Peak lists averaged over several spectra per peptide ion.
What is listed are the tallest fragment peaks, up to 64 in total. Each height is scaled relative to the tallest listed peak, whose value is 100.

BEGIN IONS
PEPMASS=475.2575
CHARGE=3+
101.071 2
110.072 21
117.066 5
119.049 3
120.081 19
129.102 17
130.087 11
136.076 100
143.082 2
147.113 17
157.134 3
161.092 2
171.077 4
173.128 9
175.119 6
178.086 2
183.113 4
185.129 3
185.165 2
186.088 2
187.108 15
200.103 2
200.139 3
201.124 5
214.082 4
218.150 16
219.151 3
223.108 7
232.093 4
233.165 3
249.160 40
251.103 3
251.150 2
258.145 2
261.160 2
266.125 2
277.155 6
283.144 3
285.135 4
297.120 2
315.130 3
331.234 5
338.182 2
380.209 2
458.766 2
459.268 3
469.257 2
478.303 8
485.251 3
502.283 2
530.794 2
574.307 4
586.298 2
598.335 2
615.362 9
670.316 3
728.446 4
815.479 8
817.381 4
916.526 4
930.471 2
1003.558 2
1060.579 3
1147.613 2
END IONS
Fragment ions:
147.113 y_1 +K
218.150 y_2 +A
331.234 y_3 +I
478.303 y_4 +F
615.362 y_5 +H
728.446 y_6 +L
815.479 y_7 +S
916.526 y_8 +T
458.766 y_8²⁺
1003.558 y_9 +S
502.283 y_9²⁺
1060.579 y_10 +G
530.794 y_10²⁺
1147.613 y_11 +S
574.307 y_11²⁺
277.155 b_2 +LY
129.102 y_1-H2O
130.087 y_1-NH3
200.139 y_2-H2O
201.124 y_2-NH3
598.335 y_5-NH3
249.160 a_2
469.257 precursor-H2O³⁺
157.134 internal-IA-CO
185.129 internal-IA
214.082 internal-SGS-H2O
223.108 internal-YS-CO
232.093 internal-SGS
233.165 internal-FI-CO
251.103 internal-YS
251.150 internal-LH
261.160 internal-FI
285.135 internal-HF
338.182 internal-SLH
485.251 internal-SLHF
110.072 imm. H
120.081 imm. F
136.076 imm. Y
219.151 y_2 iso1
Top hit: LYSGSTSLHFIAK
P(correct): 0.99
Runners-up: n/a
Theoretical neutral mass: 1422.7507 Da; Explained intensity: 80%; Cleavages seen: 11 of 12; Protein: Fimbrin-like protein FimI (fimI, P39264); Location: 143-155; Residues whose order the peaks leave open: L1-Y2

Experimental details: The sample is from Escherichia coli. Fragmentation technique: HCD.